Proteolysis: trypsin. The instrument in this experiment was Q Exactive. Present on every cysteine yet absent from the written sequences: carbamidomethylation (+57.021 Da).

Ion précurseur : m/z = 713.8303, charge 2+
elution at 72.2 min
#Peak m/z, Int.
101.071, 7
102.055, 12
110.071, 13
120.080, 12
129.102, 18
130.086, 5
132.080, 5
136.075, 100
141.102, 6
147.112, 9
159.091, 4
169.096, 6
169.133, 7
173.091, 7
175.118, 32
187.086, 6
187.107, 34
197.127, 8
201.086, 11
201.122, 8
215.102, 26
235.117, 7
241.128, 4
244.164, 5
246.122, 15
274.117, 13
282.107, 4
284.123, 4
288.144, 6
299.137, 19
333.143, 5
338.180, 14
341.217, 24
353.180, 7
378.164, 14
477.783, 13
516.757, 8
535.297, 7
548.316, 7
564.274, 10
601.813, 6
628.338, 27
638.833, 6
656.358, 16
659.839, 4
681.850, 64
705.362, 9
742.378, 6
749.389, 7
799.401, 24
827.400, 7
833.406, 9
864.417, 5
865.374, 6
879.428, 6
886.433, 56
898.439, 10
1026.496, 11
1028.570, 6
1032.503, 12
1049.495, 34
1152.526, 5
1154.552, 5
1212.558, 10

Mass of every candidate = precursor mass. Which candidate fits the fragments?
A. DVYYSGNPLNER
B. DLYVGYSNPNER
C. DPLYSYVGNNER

DVYYSGNPLNER, listed as A. Counting the matched b and y ions gives 9 for A, 1 for B and 1 for C.

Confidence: 0.99
Peak annotations:
175.118 y1
628.338 y5
742.378 y6
799.401 y7
886.433 y8
1049.495 y9
1212.558 y10
215.102 b2
378.164 b3
187.107 a2
102.055 immonium E
136.075 immonium Y